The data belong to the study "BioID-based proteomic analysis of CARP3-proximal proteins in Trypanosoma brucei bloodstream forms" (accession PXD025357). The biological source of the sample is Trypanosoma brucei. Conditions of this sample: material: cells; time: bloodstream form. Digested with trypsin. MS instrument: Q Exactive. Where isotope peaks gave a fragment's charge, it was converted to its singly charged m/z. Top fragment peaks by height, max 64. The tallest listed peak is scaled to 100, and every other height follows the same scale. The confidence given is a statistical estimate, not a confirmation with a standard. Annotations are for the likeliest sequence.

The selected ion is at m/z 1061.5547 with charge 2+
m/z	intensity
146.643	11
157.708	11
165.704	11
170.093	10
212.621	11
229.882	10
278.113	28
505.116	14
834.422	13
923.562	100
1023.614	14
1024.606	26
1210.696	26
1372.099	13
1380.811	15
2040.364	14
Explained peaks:
ion	m/z
y8	923.562
y9 +T	1024.606
y10 +W	1210.696
y12 +GL	1380.811
Candidate: AAGPSGDWGLWTPPVQILTR [tentative]
Precursor neutral mass: 2121.095 Da